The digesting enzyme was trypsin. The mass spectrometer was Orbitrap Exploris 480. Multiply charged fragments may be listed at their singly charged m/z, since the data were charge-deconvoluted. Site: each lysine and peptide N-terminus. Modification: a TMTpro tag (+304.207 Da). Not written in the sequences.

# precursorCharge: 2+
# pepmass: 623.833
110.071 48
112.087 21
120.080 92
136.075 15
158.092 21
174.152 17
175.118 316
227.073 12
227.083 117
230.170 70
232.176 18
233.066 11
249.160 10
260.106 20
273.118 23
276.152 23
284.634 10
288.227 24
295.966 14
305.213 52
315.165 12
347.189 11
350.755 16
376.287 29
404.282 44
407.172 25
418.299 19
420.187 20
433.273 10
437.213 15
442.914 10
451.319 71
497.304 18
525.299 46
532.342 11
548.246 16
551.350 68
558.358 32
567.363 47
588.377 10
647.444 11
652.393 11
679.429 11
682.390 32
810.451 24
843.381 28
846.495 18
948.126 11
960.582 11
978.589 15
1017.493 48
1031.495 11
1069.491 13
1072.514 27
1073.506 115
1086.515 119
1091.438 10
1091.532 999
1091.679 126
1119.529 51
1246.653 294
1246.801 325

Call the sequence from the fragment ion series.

The neutral mass of the precursor (m/z 623.833, 2+) is 1245.651 Da.

Beginning at water plus a proton (19.018), read the y ions from the C-terminus:
y1 175.118: +156.100 = R
y3 437.213: +262.095 = a gap consistent with D + F, or M + M
y(n) 843.381: +406.168 = a gap that this step does not resolve
Delta (MH+ - last y): 403.28 = V with the terminal +304.21

Take a proton (1.007) as the start and read the b series from the N-terminus:
b1 404.282: +403.275 = V with the terminal +304.21
b2 551.350: +147.068 = F
b3 682.390: +131.040 = M
b4 810.451: +128.061 = Q
From the final b ion to the full peptide (MH+, water subtracted): 418.20 = a gap that this step does not resolve

What the steps support is VFMQ{262.095}R; they leave the rest open.

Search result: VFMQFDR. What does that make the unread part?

FD weighs 262.095, for the gap of 262.095.
The peptide's calculated mass is 1245.650 Da.

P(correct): 95%
Ion assignments: 175.118 y1 | 437.213 y3 | 843.381 y6 | 404.282 b1 | 551.350 b2 | 682.390 b3 | 810.451 b4 | 158.092 y1-NH3 | 273.118 y2-NH3 | 420.187 y3-NH3 | 548.246 y4-NH3 | 376.287 a1 | 1246.653 p | 112.087 imm. R-NH3 | 120.080 imm. F | 305.213 cleaved tag